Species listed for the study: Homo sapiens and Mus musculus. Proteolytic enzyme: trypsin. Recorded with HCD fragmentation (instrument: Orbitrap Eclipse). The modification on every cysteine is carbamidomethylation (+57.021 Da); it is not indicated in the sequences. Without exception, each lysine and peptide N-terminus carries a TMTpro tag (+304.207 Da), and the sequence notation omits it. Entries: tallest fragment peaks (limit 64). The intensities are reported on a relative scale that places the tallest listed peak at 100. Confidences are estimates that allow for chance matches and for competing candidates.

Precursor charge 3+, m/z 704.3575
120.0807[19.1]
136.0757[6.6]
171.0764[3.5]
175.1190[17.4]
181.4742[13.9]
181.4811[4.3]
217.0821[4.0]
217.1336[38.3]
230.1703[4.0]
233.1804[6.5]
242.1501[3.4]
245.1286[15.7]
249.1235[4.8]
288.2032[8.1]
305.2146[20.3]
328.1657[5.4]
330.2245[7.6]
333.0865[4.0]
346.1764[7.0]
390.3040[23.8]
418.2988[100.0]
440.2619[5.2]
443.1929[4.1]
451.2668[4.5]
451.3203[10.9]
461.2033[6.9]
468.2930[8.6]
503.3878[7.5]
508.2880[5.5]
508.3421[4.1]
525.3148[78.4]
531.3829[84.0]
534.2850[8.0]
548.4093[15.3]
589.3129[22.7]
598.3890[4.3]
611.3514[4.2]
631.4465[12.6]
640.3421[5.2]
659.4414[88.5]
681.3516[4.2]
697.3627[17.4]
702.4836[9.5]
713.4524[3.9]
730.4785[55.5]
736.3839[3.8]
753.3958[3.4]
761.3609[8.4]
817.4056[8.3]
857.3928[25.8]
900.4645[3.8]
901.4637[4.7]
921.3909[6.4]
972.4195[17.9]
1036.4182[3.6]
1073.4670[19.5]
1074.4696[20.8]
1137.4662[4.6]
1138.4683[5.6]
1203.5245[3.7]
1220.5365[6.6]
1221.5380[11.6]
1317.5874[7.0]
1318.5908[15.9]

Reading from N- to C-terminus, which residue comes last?
Arginine [R].

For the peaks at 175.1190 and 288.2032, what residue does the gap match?
Subtraction gives 113.0842, which matches the residue mass of leucine or isoleucine (L/I) (113.0841).

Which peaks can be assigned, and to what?
- b1+, 418.2988
- b3+, 659.4414
- b2+, 531.3829
- y5-CH4SO+, 525.3148
- b4+, 730.4785
- PF-CO internal, 217.1336
- y8-CH4SO+, 857.3928
- a1+, 390.3040
- y5+, 589.3129
- y10-CH4SO+ isotope, 1074.4696
- cleaved tag, 305.2146
- y10-CH4SO+, 1073.4670
- F immonium, 120.0807
- y9-CH4SO+, 972.4195
- y7-CH4SO+, 697.3627
- y1+, 175.1190
- PF internal, 245.1286
- a3+, 631.4465
- a4+, 702.4836
- y4-CH4SO+, 468.2930
- y7+, 761.3609
- y2+, 288.2032
- a2+, 503.3878
- PFT internal, 346.1764
- y12-CH4SO+, 1317.5874
- y8++, 461.2033
- y11-CH4SO+, 1220.5365
- y8+, 921.3909
- y10+ isotope, 1138.4683
- PFT-H2O internal, 328.1657
- y6-CH4SO+, 640.3421
- FT internal, 249.1235
- y10+, 1137.4662
- TD internal, 217.0821
- DCG internal, 333.0865
- b4-NH3+, 713.4524
- y9+, 1036.4182
- LQ internal, 242.1501

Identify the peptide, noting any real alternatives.
LLQAPFTDCGDGPM(ox)LR
Confidence: very high

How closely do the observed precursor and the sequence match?
Theoretical m/z = 704.3577, thus error = -0.2 ppm.

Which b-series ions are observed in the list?
b1, b2, b3 and b4.